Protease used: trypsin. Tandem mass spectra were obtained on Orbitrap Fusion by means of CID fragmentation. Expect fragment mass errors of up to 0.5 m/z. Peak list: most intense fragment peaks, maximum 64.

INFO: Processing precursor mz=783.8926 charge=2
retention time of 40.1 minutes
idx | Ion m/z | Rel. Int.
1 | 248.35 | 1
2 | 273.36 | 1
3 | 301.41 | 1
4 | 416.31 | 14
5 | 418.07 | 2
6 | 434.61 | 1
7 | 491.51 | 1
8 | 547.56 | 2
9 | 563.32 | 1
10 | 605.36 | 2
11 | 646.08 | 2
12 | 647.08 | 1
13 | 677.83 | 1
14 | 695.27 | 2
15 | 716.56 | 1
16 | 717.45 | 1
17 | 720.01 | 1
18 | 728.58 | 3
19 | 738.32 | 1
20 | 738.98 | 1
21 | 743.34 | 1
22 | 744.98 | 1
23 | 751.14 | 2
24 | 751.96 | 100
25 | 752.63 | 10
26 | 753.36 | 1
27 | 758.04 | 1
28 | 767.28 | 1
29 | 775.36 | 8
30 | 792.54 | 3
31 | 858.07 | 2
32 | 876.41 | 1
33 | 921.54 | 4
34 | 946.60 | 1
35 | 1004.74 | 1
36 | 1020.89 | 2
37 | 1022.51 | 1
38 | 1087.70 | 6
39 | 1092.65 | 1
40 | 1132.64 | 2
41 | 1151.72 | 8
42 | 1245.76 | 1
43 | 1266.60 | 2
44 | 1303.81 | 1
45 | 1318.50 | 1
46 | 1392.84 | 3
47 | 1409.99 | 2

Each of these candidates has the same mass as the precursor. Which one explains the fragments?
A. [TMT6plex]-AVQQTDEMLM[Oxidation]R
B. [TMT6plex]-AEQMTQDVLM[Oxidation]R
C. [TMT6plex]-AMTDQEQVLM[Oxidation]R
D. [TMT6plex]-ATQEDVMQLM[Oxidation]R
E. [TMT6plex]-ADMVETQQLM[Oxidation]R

E. Series b and y, matched ions: 6 for A, 5 for B, 5 for C, 7 for D and 16 for E.

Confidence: 99%
Annotated peaks: [(792.54, "y(6)"), (921.54, "y(7) +E"), (1151.72, "y(9) +MV"), (416.31, "b(2) +[TMT6plex]-AD"), (547.56, "b(3) +M"), (1132.64, "b(8)"), (1392.84, "b(10) +LM[Oxidation]")]